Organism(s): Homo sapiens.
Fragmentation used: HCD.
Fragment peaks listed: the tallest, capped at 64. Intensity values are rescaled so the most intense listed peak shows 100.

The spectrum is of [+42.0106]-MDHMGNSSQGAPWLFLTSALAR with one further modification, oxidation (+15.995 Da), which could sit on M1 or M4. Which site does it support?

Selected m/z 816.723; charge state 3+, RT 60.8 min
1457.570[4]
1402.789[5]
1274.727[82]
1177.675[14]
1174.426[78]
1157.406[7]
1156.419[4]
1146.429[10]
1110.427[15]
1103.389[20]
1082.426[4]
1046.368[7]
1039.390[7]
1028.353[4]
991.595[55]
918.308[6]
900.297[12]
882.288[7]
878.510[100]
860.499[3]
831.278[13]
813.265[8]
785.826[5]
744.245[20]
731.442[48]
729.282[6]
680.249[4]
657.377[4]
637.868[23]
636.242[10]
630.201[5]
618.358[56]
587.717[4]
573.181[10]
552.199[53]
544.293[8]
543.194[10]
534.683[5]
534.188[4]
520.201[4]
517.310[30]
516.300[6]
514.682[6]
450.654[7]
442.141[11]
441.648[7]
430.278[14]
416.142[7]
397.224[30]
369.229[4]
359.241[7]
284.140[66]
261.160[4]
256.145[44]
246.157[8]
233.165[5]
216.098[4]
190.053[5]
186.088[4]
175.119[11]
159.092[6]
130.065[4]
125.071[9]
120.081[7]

[+42.0106]-M[+15.9949]DHMGNSSQGAPWLFLTSALAR, modified at M1. The assignment to M1 agrees with b1 at 190.053 and b3 at 442.141, while the assignment to M4 does not.

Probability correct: 0.95
Explained peaks: 175.119 y1; 246.157 y2; 359.241 y3; 430.278 y4; 517.310 y5; 618.358 y6; 731.442 y7; 878.510 y8; 991.595 y9; 1177.675 y10; 1274.727 y11; 637.868 y11^2; 1402.789 y13; 190.053 b1; 442.141 b3; 573.181 b4; 630.201 b5; 744.245 b6; 831.278 b7; 416.142 b7^2; 918.308 b8; 1046.368 b9; 1103.389 b10; 552.199 b10^2; 1174.426 b11; 587.717 b11^2; 636.242 b12^2; 1457.570 b13; 729.282 b13^2; 785.826 b14^2; 860.499 y8-18; 680.249 b6-64; 813.265 b7-18; 900.297 b8-18; 450.654 b8-18^2; 1028.353 b9-18; 514.682 b9-18^2; 1039.390 b10-64; 543.194 b10-18^2; 1110.427 b11-64; 1156.419 b11-18; 1157.406 b11-17; 1146.429 a11; 186.088 internal-QG; 216.098 internal-SQ; 233.165 internal-LF-28; 256.145 internal-PW-28; 261.160 internal-LF; 284.140 internal-PW; 397.224 internal-PWL; 544.293 internal-PWLF; 657.377 internal-PWLFL; 120.081 imm. F; 159.092 imm. W